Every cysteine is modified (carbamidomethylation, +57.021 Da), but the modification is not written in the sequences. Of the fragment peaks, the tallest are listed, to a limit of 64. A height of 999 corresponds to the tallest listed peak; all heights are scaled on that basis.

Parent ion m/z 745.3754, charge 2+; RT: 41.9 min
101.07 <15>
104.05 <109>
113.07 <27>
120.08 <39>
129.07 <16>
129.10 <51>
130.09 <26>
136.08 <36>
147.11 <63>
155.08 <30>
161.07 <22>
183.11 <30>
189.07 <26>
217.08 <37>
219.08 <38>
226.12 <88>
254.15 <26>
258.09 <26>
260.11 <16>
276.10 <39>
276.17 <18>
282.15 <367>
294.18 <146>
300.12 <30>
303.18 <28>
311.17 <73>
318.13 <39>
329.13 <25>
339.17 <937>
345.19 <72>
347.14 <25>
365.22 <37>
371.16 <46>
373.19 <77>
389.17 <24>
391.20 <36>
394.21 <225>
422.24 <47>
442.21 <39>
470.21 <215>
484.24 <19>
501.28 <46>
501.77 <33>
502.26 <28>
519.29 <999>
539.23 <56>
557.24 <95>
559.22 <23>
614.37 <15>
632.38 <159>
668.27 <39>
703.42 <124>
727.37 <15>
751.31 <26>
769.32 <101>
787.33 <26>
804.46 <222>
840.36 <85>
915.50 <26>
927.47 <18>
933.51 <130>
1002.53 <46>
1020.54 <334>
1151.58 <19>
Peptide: [Gln->pyro-Glu]-QVAGMSETALPGAFK (prob. 0.99)
Calculated mass: 1488.7283 Da
Precursor mass error: +5.4 ppm
Protein: Myosin-9 (MYH9, P35579)
Protein's organism: Homo sapiens
Precursor neutral mass: 1488.736 Da
Order not shown by the fragments: Q1-A3
Fragment ions: 147.11 = y1; 294.18 = y2; 365.22 = y3; 422.24 = y4; 519.29 = y5; 632.38 = y6; 703.42 = y7; 804.46 = y8; 933.51 = y9; 1020.54 = y10; 1151.58 = y11; 282.15 = b3; 339.17 = b4; 470.21 = b5; 557.24 = b6; 787.33 = b8; 129.10 = y1-18; 130.09 = y1-17; 276.17 = y2-18; 915.50 = y9-18; 1002.53 = y10-18; 501.77 = y10-18^2; 539.23 = b6-18; 668.27 = b7-18; 769.32 = b8-18; 840.36 = b9-18; 183.11 = a2; 254.15 = a3; 311.17 = a4; 442.21 = a5; 129.07 = internal AG; 155.08 = internal PG; 161.07 = internal GM-28; 189.07 = internal GM; 217.08 = internal SE; 219.08 = internal MS; 226.12 = internal PGA; 258.09 = internal GMS-18; 260.11 = internal AGM; 276.10 = internal GMS; 300.12 = internal SET-18; 318.13 = internal SET; 347.14 = internal AGMS; 373.19 = internal PGAF; 389.17 = internal SETA; 101.07 = immonium Q; 104.05 = immonium M; 120.08 = immonium F

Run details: This one is from Homo sapiens. Sample conditions: strain: HUVEC; material: endothelial cell lysate immunoprecipitate; treatment: VEGF; time: 10 min; extract: control IP (mouse IgG); method: nanoLC-MS/MS Q Exactive, label-free DDA. The fragments were produced by HCD.